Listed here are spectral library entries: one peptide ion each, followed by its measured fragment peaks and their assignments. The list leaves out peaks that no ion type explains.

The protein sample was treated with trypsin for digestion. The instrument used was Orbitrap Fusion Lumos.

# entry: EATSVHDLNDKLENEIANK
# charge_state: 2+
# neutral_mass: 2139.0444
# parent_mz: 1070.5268
mass/charge I(rel) ion
110.071 56 imm. H
129.102 73 y1-H2O
147.112 37 y1
201.086 28 b2
243.134 41 internal LE
244.091 30 internal EN
253.093 37 internal HD
261.156 86 y2
284.123 29 b3-H2O
302.134 21 b3
332.193 97 y3
389.168 20 b4
445.276 36 y4
470.224 30 b5-H2O
597.295 36 a6
607.284 29 b6-H2O
625.293 45 b6
688.363 37 y6
722.309 37 b7-H2O
740.319 100 b7
817.395 34 y7
818.411 46 y14-NH3 2+
826.918 51 y14 2+
839.386 19 b15-H2O 2+
848.397 25 b15 2+
853.407 47 b8
930.490 24 y8
967.449 20 b9
1058.583 36 y9
1061.531 23 prec-H2O 2+
1064.471 31 b10-H2O
1287.655 24 y11
1400.737 34 y12
1652.817 37 y14
END
Assignment confidence: very high, 99%

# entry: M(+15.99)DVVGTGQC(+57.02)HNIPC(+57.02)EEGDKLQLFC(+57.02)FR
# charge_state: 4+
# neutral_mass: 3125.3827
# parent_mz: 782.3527
mass/charge I(rel) ion
110.071 4 imm. H
159.076 3 internal GT
175.118 7 y1
199.071 8 b2-CH4SO
230.096 5 internal PC(+57.02)-CO
245.059 5 b2-H2O
258.090 5 internal PC(+57.02)
263.069 48 b2
298.138 15 b3-CH4SO
334.143 8 a3
362.138 65 b3
387.132 5 internal PC(+57.02)E
482.217 9 y3
516.178 4 internal PC(+57.02)EE
629.288 17 y4
688.226 4 internal PC(+57.02)EEGD
706.841 4 y11 2+
742.370 26 y5
851.379 11 y13 2+
870.422 43 y6
922.429 8 y23 3+
983.515 23 y7
1111.607 20 y8
1283.641 13 y10
1412.699 5 y11
1798.819 100 y14
END
Assignment confidence: very high, 99%

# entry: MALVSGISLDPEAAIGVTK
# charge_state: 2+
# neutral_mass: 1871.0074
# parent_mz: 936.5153
mass/charge I(rel) ion
129.102 5 y1-H2O
147.112 5 y1
175.090 20 a2
185.129 6 internal AL
187.107 5 internal VS
203.084 74 b2
227.103 6 internal PE
248.160 14 y2
258.144 10 internal SGI
298.139 12 internal PEA
316.169 74 b3
329.218 5 y3-H2O
369.175 15 internal PEAA
404.250 37 y4
482.260 10 internal PEAAI
517.333 23 y5
539.279 6 internal PEAAIG
559.288 6 b6
588.370 17 y6
659.409 16 y7
759.407 9 b8
867.492 6 y9-H2O
885.502 100 y9
1000.528 22 y10
1113.609 14 y11
1200.643 39 y12
1313.727 5 y13
1370.743 10 y14
1457.784 18 y15
END
Assignment confidence: very high, 99%

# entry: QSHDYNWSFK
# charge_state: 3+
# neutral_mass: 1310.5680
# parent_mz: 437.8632
mass/charge I(rel) ion
101.070 7 a1
110.071 40 imm. H
120.081 63 imm. F
129.102 57 y1-H2O
130.086 38 y1-NH3
136.076 46 imm. Y
147.113 68 y1
159.091 62 imm. W
225.099 9 internal SH
225.590 7 b4-H2O 2+
253.093 14 internal HD
276.169 8 y2-H2O
294.181 45 y2
335.148 8 b3-H2O
336.130 35 b3-NH3
381.212 62 y3
450.173 24 b4-H2O
451.156 100 b4-NH3
550.266 15 y4-NH3
567.290 25 y4
614.221 31 b5-NH3
631.248 6 b5
664.312 8 y5-NH3
681.337 12 y5
727.277 8 b6-H2O
728.262 34 b6-NH3
END
Assignment confidence: very high, 99%

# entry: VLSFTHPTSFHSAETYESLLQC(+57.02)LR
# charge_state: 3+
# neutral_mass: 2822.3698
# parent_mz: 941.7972
mass/charge I(rel) ion
110.071 90 imm. H
120.081 11 imm. F
175.119 23 y1
185.165 50 a2
201.123 8 internal LS
213.160 33 b2
225.098 6 internal HS
235.117 9 internal HP
239.114 11 internal TH
282.179 12 b3-H2O
288.203 6 y2
300.192 14 b3
318.146 10 internal SFT-H2O
336.157 9 internal SFT
431.212 9 y3-NH3
448.231 20 y3
473.215 11 internal SFTH
570.270 16 internal PTSFH
576.290 37 y4
657.374 14 a6
667.357 16 b6-H2O
672.339 8 y5-NH3
685.372 19 b6
689.376 44 y5
697.845 10 b13-H2O 2+
706.840 7 b13 2+
802.460 25 y6
812.888 17 b15-H2O 2+
889.490 100 y7
952.483 6 b9-H2O
1000.513 7 y8-H2O
1018.530 74 y8
1099.553 17 b10-H2O
1117.570 20 b10
1181.597 71 y9
1226.634 13 a11
1254.624 16 b11
1282.639 75 y10
1306.130 8 y22 2+
1323.651 19 b12-H2O
1341.650 19 b12
1411.684 54 y11
1482.720 47 y12
1541.733 17 b14
1569.766 32 y13
1706.815 19 y14
1934.907 7 b17
2120.997 18 y18-H2O
2139.010 51 y18
2258.073 23 y19-H2O
2611.213 18 y22
END
Assignment confidence: very high, 99%